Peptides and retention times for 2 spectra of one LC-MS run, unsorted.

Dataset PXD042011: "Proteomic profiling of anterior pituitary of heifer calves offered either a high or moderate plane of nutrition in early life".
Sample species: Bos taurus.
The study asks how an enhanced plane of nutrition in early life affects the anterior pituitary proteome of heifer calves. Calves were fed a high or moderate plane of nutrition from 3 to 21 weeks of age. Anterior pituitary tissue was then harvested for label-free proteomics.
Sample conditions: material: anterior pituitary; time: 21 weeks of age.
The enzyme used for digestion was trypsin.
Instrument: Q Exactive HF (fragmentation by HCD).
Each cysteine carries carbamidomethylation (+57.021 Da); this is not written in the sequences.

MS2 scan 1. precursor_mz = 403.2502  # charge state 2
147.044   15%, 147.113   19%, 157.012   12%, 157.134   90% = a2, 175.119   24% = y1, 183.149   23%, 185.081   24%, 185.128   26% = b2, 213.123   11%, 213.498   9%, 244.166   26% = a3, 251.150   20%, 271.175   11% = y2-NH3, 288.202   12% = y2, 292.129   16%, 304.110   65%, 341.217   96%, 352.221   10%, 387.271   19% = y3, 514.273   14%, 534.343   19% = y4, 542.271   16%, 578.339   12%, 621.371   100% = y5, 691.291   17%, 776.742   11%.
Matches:
* ALSFVLR	99%
RT (min): 57.4

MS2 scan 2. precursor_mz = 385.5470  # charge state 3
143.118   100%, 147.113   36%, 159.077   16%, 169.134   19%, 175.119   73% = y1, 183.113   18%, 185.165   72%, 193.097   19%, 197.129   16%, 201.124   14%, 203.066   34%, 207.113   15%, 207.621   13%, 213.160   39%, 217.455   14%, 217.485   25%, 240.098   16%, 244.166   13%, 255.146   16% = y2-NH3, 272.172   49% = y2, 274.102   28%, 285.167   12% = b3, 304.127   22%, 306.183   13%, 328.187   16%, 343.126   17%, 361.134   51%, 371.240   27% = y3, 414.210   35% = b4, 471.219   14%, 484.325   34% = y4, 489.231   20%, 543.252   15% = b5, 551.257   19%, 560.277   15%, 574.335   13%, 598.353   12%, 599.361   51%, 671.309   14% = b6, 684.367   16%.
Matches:
* RGAEEQLVPR	99%
RT (min): 18.4